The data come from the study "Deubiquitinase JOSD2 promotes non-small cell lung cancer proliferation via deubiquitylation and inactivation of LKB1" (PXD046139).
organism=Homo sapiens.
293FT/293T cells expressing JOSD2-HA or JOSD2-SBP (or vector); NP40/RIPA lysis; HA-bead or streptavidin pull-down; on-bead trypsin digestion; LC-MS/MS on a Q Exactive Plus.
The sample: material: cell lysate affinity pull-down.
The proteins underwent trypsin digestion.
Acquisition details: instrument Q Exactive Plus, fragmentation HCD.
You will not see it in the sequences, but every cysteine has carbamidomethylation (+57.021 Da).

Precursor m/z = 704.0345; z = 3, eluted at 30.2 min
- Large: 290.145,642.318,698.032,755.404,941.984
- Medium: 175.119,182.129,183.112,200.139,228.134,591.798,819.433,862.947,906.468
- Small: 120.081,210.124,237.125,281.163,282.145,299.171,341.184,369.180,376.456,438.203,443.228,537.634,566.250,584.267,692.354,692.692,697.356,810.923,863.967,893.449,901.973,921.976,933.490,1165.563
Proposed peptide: QVASSQLLTPAERPGGLDDR (firm)
Formula: C88H148N28O32
Theoretical neutral mass: 2109.0814 Da
Bonds covered: 10 of 19
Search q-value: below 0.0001
Organism: Homo sapiens
Measured neutral mass: 2109.082 Da
Matched peaks:
y18(2+)	941.984
precursor-H2O(3+)	698.032
y12(2+)	642.318
y2	290.145
y14(2+)	755.404
y17(2+)	906.468
a2	200.139
y16(2+)	862.947
y11(2+)	591.798
y15(2+)	819.433
y1	175.119
b2	228.134
b7-NH3	697.356
b2-H2O	210.124
b4-NH3	369.180
y15-NH3(2+)	810.923
b18-H2O(2+)	901.973
b3	299.171
b3-NH3	282.145
y11-NH3	1165.563
b6-NH3	584.267
b3-H2O	281.163
y8(2+)	443.228